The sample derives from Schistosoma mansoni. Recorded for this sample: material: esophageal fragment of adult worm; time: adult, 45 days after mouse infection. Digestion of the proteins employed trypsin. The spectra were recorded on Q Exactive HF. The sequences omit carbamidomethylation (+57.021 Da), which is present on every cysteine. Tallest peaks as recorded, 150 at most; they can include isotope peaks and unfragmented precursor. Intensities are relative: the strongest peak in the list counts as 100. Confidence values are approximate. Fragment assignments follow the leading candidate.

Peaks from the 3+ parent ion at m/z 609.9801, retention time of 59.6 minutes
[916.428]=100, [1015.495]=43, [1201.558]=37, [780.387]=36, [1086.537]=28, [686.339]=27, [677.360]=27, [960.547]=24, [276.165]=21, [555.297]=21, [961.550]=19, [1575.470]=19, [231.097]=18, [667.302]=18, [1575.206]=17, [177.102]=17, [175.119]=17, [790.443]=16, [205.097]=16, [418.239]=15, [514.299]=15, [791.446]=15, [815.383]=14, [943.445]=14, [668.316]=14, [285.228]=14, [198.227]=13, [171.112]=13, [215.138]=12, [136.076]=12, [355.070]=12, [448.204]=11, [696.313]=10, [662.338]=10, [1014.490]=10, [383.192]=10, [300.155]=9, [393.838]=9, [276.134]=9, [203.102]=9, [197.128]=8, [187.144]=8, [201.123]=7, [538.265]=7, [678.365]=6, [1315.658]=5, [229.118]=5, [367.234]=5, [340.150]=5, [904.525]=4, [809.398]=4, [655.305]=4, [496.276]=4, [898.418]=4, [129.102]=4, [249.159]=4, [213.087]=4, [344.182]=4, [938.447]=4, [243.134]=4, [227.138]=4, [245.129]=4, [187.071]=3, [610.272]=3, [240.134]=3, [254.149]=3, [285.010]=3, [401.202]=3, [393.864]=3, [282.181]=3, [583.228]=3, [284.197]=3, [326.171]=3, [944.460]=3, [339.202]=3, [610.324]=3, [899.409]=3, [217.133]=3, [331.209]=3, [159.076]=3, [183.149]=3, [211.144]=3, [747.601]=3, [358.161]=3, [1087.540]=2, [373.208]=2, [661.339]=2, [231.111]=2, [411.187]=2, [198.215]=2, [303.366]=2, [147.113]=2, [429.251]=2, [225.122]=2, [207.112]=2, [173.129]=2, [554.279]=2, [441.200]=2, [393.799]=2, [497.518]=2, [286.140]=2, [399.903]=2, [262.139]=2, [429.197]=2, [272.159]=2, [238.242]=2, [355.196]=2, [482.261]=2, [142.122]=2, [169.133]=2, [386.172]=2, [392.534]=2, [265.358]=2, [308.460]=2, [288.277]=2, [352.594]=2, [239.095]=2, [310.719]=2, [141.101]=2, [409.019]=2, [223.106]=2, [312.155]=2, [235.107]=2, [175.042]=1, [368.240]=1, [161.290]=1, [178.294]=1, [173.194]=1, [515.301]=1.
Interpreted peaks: [(171.112, "b(2)"), (175.119, "y(1)"), (254.149, "GLT-18 internal"), (272.159, "GLT internal"), (284.197, "b(3)"), (286.140, "DAV internal"), (300.155, "LDA internal"), (326.171, "LTE-18 internal"), (331.209, "y(3)"), (340.150, "ELD-18 internal"), (344.182, "LTE internal"), (358.161, "ELD internal"), (367.234, "b(4)-18"), (368.240, "b(4)-18 13C"), (401.202, "GLTE internal"), (418.239, "y(4)"), (429.197, "ELDA internal"), (496.276, "b(5)-18"), (555.297, "y(5)"), (686.339, "y(6)"), (815.383, "y(7)"), (898.418, "y(8)-18"), (899.409, "y(8)-17"), (916.428, "y(8)"), (1015.495, "y(9)"), (1086.537, "y(10)"), (1087.540, "y(10) 13C"), (1201.558, "y(11)")]
Shortlist:
1. LGLTELDAVTEMHSGVR | confident
Modifications: none
Formula: C77H130N22O27S
Explained intensity: 37%
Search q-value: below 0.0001
Order not shown by the fragments: L1-G2, T4-L6, G15-V16